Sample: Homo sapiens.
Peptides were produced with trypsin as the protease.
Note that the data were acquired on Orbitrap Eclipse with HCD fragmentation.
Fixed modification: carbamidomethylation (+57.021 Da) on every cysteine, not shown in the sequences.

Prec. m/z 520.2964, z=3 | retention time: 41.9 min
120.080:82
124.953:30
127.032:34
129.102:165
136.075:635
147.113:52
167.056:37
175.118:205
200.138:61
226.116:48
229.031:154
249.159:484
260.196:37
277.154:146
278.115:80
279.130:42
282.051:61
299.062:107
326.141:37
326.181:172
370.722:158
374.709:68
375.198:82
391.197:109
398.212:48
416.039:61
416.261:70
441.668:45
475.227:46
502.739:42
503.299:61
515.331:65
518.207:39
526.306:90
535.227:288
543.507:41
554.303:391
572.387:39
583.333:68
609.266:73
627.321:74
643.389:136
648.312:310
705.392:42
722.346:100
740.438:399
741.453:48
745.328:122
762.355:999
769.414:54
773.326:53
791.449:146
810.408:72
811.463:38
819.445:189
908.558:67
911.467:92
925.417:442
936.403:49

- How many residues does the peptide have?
  Length: 14 residues.

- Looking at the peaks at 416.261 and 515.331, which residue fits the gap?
  The separation is 99.070, consistent with valine (V) at residue mass 99.068.

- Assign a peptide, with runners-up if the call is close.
  QRPTAPPAPQVLQR
Certainty: 99%
Alternative assignments: nothing close

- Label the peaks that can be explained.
  y1: 175.12
b6++: 326.18
y6++: 370.72
b7++: 374.71
y3: 416.26
y9++: 503.30
y4: 515.33
a5: 526.31
b5: 554.30
y5: 643.39
y6: 740.44
a8: 791.45
b8: 819.45

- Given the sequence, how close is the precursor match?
  Referenced to the computed m/z of 520.2986, the error is -4.2 ppm.

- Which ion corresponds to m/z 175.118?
  The ion y1 gives the peak at m/z 175.118; it corresponds to the last residue (R), charge 1+.